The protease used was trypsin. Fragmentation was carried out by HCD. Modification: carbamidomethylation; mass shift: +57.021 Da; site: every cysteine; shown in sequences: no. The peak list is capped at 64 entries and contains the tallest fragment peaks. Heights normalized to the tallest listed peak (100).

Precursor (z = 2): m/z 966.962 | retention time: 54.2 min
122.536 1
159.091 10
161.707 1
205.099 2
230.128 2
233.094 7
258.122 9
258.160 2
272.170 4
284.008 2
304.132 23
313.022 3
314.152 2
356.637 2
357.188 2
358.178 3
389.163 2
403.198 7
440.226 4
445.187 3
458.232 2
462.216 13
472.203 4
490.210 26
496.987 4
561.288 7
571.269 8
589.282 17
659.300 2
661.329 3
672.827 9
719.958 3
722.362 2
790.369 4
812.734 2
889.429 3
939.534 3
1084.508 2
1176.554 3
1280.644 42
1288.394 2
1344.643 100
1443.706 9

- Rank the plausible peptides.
  TMAWVPAESAVEELM(ox)PR - near certain, 99%

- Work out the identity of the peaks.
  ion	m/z
y2	272.170
y5	661.329
y6	790.369
y7	889.429
y10	1176.554
y12	1344.643
y12^2+	672.827
y13	1443.706
y13^2+	722.362
b2	233.094
b3	304.132
b4	490.210
b5	589.282
y12-CH4SO	1280.644
b4-H2O	472.203
b5-H2O	571.269
a2	205.099
a4	462.216
int. AW-CO	230.128
int. AW	258.122
int. AWV	357.188
int. LM(ox)P	358.178
int. MAW	389.163
imm W	159.091

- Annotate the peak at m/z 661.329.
  The peak at m/z 661.329 is the ion y5, which here means the last 5 residues (ELMPR), charge 1+.